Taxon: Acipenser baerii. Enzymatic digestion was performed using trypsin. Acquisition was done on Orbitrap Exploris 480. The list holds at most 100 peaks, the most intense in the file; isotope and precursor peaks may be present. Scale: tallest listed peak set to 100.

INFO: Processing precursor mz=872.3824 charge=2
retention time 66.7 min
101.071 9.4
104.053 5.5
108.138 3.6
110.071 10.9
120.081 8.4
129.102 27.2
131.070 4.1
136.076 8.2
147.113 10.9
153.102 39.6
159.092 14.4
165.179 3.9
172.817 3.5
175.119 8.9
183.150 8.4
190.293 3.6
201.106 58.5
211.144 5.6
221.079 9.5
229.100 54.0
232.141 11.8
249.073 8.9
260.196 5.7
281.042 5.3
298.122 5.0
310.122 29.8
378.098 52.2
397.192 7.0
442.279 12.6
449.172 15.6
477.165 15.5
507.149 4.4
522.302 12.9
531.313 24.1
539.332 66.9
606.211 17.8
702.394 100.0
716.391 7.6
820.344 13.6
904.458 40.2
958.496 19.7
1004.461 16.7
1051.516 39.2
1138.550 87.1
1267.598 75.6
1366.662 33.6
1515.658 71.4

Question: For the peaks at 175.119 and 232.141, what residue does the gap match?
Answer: The interval measures 57.022 and matches glycine (G), residue mass 57.021.

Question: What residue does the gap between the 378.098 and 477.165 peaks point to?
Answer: Gap: 99.067 | Match: valine (V) | Residue mass: 99.068

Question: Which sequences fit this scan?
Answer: PMC(mmts)VESFSDYPPLGR (confidence 99%)

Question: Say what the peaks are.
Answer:
702.394 y6
1138.550 y10
1267.598 y11
1515.658 y13
539.332 y5
201.106 a2
229.100 b2
378.098 b3
904.458 y8
1051.516 y9
1366.662 y12
606.211 b5
449.172 a4
477.165 b4
522.302 y5-NH3
442.279 y4
232.141 y2
221.079 internal-C(mmts)V-CO
175.119 y1
249.073 internal-C(mmts)V
183.150 internal-PL-CO
120.081 immonium F
136.076 immonium Y
211.144 internal-PL
104.053 immonium M

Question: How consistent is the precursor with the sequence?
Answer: Using the theoretical m/z of 872.3806, one obtains an error of +2.1 ppm.

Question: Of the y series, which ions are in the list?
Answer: y1, y2, y4, y5, y6, y8, y9, y10, y11, y12 and y13.

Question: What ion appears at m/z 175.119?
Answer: Identity of m/z 175.119: y1 - the last residue (R), charge 1+.

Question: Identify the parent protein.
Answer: Elongation factor 1-alpha (EOD39_6873, A0A662YY55, Acipenser ruthenus), residues 409 to 423; number of other genes with the same peptide: 3.